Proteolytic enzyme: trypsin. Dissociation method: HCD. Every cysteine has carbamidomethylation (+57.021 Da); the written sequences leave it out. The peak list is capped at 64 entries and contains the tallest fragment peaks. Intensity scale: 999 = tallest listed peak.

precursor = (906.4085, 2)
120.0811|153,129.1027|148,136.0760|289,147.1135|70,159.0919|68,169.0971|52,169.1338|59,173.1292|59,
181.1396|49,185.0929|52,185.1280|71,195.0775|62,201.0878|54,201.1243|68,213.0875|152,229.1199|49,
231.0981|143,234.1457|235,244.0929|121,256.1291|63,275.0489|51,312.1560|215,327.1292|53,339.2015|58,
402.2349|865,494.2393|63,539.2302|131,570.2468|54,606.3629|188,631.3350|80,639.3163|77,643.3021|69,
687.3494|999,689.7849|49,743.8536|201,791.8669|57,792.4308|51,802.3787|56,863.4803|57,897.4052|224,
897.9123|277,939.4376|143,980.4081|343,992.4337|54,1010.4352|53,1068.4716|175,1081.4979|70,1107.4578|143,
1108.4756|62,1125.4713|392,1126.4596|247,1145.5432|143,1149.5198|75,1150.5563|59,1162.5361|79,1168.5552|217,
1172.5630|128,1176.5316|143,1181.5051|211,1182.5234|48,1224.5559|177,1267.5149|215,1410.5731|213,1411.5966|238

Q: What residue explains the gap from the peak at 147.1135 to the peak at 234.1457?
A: They sit 87.0322 apart, and that matches serine (S) (residue mass 87.0320).

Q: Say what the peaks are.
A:
- y1-H2O, 129.1027
- y1, 147.1135
- int PA, 169.0971
- int TV-CO, 173.1292
- int TV, 201.1243
- b2-H2O, 213.0875
- int VE, 229.1199
- b2, 231.0981
- y2, 234.1457
- int PAS, 256.1291
- b3-H2O, 312.1560
- y4, 402.2349
- b5-H2O, 570.2468
- y7, 687.3494
- y8, 802.3787
- precursor-H2O^2+, 897.4052
- precursor-H2O^2+ 13C, 897.9123
- y9, 939.4376
- b9-H2O, 992.4337
- b9, 1010.4352
- y10, 1068.4716
- b10-H2O, 1107.4578
- b10, 1125.4713
- y12, 1224.5559
- b13, 1410.5731

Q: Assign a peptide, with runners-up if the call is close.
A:
  ETVEEGVEHDPGMPASK (99%)

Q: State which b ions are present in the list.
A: b2, b9, b10 and b13.

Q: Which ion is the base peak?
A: That's y7 at m/z 687.3494, in other words the last 7 residues (PGMPASK), charge 1+.